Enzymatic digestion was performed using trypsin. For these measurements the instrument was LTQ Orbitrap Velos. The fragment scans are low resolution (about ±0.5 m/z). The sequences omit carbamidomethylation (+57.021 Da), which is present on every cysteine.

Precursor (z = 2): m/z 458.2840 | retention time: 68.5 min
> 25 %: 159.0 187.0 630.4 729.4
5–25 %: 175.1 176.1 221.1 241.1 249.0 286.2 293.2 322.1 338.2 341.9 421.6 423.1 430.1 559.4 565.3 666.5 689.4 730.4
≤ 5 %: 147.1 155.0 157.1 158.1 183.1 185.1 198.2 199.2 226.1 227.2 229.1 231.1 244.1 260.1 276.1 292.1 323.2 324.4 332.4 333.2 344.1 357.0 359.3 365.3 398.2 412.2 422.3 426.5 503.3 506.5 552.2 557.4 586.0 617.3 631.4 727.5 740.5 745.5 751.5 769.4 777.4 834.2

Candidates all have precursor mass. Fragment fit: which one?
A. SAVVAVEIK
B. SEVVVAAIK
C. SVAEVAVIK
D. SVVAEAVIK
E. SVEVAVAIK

Answer: D, SVVAEAVIK. Matched b and y ions stand at 6 for A, 3 for B, 9 for C, 13 for D and 7 for E.

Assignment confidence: very high, 99%
Peak labels: 147.1 = y1+ | 260.1 = y2+ | 359.3 = y3+ | 430.1 = y4+ | 559.4 = y5+ | 630.4 = y6+ | 729.4 = y7+ | 187.0 = b2+ | 286.2 = b3+ | 557.4 = b6+ | 769.4 = b8+ | 159.0 = a2+ | 631.4 = y6+ isotope | 730.4 = y7+ isotope